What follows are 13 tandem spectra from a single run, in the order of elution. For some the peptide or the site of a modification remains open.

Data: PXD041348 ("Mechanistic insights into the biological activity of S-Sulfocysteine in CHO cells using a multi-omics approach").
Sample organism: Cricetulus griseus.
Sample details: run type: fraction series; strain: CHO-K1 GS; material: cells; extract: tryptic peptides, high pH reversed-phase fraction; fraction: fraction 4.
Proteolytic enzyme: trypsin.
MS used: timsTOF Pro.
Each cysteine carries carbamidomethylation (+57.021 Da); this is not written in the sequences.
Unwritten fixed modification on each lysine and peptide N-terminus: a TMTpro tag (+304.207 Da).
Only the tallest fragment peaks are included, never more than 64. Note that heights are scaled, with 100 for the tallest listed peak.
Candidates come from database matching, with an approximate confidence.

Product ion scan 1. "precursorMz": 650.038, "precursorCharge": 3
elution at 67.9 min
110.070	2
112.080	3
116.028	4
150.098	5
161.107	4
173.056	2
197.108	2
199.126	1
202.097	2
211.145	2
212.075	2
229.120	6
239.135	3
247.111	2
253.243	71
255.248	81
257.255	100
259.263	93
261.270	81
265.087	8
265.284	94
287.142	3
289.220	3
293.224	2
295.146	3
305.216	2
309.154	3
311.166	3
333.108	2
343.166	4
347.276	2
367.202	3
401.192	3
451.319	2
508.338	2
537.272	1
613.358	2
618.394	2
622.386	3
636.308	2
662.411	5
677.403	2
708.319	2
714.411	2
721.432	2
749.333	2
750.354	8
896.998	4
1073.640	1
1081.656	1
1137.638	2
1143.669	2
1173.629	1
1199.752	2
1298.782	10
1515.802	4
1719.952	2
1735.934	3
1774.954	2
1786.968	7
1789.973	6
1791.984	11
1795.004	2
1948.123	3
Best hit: CGNNPLIGRPNK (90%)
Modified residues: only the fixed ones
Explained intensity: 3%
Ion assignments: 451.32 y1, 662.41 y3, 636.31 b3, 750.35 b4, 305.22 whole tag

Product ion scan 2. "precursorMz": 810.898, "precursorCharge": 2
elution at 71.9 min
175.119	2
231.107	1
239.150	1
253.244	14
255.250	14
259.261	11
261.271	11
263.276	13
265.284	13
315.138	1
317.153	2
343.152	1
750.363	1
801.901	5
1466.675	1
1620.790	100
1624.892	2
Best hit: NMFSSSGTSVSGR (60%)
Ion assignments: 175.12 y1, 750.36 y8, 801.90 parent-H2O²⁺, 1620.79 parent

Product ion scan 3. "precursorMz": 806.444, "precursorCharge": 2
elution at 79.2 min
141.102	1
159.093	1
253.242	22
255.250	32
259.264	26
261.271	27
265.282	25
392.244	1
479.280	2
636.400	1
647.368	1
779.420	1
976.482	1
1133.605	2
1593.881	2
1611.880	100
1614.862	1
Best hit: SSPACPAWK (90%)
Modified residues: only the fixed ones
Explained intensity: 44%
Source protein: TELO2 interacting protein 2 (Tti2, A0A8C2M6D1)
Taxon: Cricetulus griseus
Ion assignments: 1133.61 y7, 392.24 b1, 479.28 b2, 647.37 b4, 1611.88 parent, 159.09 Imm-W

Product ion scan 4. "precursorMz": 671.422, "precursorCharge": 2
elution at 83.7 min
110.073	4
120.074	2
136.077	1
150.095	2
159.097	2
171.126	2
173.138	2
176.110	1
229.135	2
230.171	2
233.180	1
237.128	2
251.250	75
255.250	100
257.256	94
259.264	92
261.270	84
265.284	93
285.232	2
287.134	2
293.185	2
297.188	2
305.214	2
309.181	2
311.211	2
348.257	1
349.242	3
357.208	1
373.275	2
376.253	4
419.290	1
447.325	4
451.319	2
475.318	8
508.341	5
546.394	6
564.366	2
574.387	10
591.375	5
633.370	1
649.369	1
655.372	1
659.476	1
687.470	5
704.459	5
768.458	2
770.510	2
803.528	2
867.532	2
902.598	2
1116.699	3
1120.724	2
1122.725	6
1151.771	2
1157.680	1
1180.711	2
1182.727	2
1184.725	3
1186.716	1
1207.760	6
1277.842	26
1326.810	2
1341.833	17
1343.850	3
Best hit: AVVLM[+15.9949]GK (90%)
Modified residues: oxidation on M5
Explained intensity: 12%
Ion assignments: 451.32 y1, 508.34 y2, 655.37 y3, 768.46 y4, 867.53 y5, 376.25 b1, 475.32 b2, 574.39 b3, 687.47 b4, 591.38 y3-CH4SO, 704.46 y4-CH4SO, 803.53 y5-CH4SO, 902.60 y6-CH4SO, 770.51 b5-CH4SO, 348.26 a1, 447.33 a2, 546.39 a3, 659.48 a4, 1341.83 parent, 305.21 whole tag

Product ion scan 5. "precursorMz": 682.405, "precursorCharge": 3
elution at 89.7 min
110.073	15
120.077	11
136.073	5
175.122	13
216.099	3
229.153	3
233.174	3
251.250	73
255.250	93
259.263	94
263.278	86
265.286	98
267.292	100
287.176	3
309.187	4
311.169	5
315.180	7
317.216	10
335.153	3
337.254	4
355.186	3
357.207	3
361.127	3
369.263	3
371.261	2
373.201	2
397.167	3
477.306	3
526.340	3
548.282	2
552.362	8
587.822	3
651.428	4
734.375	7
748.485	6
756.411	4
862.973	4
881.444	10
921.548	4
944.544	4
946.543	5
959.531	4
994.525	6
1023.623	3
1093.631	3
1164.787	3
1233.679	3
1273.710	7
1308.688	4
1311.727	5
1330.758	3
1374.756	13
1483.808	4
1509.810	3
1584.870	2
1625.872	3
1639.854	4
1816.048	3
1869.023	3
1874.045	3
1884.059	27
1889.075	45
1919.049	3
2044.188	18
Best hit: KSQVLFSVSQSAR (90%)
Modified residues: only the fixed ones
Explained intensity: 6%
Ion assignments: 175.12 y1, 548.28 y5, 734.38 y7, 881.44 y8, 994.53 y9, 1308.69 y12, 369.26 b1²⁺, 526.34 b4²⁺, 315.18 y3-H2O

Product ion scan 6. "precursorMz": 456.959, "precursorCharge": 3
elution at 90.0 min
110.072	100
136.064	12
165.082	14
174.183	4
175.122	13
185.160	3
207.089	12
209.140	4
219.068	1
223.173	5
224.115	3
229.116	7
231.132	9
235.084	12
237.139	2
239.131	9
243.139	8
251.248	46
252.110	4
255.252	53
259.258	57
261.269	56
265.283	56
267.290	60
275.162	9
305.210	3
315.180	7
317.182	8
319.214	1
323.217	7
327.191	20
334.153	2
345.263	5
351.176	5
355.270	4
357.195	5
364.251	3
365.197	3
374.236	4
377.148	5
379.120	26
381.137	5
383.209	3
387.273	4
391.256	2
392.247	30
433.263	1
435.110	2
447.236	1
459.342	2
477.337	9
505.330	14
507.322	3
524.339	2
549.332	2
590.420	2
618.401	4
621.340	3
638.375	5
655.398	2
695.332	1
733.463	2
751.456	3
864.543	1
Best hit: SIILNHVIR (99%)
Modified residues: only the fixed ones
Explained intensity: 26%
Source protein: Engulfment and cell motility 2 (Elmo2, A0A8C2LIT4)
Taxon: Cricetulus griseus
Ion assignments: 175.12 y1, 387.27 y3, 524.34 y4, 638.38 y5, 751.46 y6, 864.54 y7, 392.25 b1, 505.33 b2, 621.34 y5-NH3, 364.25 a1, 477.34 a2, 590.42 a3, 351.18 internal NHV, 365.20 internal LNH, 110.07 Imm-H

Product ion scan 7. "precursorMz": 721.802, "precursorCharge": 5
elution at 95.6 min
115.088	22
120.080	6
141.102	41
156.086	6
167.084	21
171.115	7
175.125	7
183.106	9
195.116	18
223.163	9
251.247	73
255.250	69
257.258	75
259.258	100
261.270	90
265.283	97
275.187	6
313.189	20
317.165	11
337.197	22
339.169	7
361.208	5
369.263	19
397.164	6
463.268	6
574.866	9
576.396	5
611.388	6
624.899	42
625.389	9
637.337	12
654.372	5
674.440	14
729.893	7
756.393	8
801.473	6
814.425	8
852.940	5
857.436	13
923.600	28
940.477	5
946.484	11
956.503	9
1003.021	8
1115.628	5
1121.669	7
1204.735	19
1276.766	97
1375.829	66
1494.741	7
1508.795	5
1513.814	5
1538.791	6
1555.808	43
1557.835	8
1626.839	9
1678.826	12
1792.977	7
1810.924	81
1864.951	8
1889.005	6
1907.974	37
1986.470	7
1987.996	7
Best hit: KWPQGAVPQPPPSAPATTEVTTTPERPR (90%)
Modified residues: only the fixed ones
Explained intensity: 32%
Ion assignments: 654.37 y5, 729.89 y13²⁺, 1555.81 y14, 1626.84 y15, 857.44 y16²⁺, 1810.92 y17, 1907.97 y18, 1003.02 y19²⁺, 369.26 b1²⁺, 923.60 b2, 574.87 b4²⁺, 1276.77 b6, 1375.83 b7, 637.34 y5-NH3, 940.48 y8-NH3, 1538.79 y14-NH3, 1988.00 y19-NH3

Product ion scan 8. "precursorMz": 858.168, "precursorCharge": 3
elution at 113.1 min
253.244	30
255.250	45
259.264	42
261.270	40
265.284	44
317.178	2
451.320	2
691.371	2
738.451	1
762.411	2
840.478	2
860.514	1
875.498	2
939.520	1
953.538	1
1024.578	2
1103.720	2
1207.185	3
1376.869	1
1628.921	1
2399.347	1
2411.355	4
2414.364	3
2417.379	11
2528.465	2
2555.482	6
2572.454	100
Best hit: VIQLADKEQSNWTK (90%)
Modified residues: only the fixed ones
Explained intensity: 2%
Source protein: 5'-3' exoribonuclease 1 (Xrn1, G3GSY8)
Taxon: Cricetulus griseus
Ion assignments: 451.32 y1, 738.45 y3, 939.52 y5, 1628.92 y8, 1376.87 b7
Apparently also in the isolation window: EWAALGNMSK (2+), giving 691.37 b3, 762.41 b4, 875.50 b5, 953.54 y6, 1024.58 y7

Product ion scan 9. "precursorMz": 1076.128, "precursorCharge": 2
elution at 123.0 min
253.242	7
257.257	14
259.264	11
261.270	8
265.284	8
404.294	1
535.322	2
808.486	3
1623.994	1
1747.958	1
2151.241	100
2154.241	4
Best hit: VMPNAIVQSVGVSGGK (60%)
Ion assignments: 808.49 y6, 1747.96 y15, 535.32 b2, 2151.24 parent

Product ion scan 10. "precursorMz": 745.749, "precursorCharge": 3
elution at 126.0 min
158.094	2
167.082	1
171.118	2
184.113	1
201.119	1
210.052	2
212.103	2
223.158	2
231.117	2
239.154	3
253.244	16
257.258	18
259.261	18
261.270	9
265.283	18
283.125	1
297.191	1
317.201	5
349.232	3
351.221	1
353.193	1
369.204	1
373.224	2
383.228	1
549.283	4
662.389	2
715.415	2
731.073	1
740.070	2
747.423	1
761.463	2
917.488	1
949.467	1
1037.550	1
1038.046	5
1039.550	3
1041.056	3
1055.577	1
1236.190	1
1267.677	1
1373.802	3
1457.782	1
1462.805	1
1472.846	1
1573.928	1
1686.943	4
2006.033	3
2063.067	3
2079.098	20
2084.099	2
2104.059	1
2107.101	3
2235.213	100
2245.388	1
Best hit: AFRVPTPNVSVVDLTCR (90%)
Modified residues: only the fixed ones
Explained intensity: 41%
Ion assignments: 549.28 y4, 949.47 y8, 1373.80 b10, 1472.85 b11, 1686.94 b13, 158.09 y1-NH3, 662.39 b3-NH3, 761.46 b4-NH3, 740.07 parent-NH3³⁺, 2235.21 parent

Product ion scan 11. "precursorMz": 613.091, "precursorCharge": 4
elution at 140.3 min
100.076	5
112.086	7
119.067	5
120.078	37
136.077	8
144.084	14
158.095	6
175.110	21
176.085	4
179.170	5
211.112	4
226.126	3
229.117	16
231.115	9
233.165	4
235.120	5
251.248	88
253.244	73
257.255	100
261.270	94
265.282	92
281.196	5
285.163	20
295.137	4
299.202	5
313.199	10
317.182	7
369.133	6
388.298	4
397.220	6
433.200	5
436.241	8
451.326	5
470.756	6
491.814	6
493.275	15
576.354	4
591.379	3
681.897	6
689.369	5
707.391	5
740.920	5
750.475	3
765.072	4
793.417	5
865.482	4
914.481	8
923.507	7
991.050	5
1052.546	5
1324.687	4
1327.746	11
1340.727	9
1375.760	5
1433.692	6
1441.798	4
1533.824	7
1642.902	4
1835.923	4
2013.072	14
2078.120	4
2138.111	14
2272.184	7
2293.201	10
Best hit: MGIGGLDKEFSDIFRR (90%)
Modified residues: only the fixed ones
Explained intensity: 11%
Source protein: Vesicle-fusing ATPase (NSF, P18708)
Taxon: Cricetulus griseus
Ion assignments: 591.38 y4, 793.42 y6, 397.22 y6²⁺, 470.76 y7²⁺, 865.48 y11²⁺, 493.28 b2, 158.10 y1-NH3, 689.37 y5-NH3, 681.90 b8-H2O²⁺, 112.09 Imm-R-NH3, 120.08 Imm-F

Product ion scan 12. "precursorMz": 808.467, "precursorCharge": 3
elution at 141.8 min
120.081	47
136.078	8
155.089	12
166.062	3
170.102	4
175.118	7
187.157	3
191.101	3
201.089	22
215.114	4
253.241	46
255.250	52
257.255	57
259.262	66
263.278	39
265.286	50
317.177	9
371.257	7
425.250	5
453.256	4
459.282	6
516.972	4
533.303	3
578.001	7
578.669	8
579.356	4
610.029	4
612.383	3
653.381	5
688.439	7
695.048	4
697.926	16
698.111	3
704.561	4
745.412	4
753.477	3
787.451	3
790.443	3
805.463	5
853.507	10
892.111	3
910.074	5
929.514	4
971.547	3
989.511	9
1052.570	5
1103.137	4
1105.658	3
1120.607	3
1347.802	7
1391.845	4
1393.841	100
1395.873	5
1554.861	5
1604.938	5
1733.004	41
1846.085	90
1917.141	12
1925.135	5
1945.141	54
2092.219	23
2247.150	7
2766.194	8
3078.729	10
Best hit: HSLFATKPGGGALVFLEA (75%)
Ion assignments: 1393.84 b7, 1604.94 b10, 1733.00 b12, 1846.09 b13, 1945.14 b14, 2092.22 b15, 1103.14 b16²⁺, 201.09 y2-H2O, 120.08 Imm-F

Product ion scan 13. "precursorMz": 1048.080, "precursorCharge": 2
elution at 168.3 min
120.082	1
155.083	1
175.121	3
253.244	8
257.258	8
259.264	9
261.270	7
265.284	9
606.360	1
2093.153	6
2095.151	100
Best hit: LGMPQFLSTEAQSLLR (60%)
Ion assignments: 175.12 y1, 606.36 b3, 2095.15 parent, 120.08 Imm-F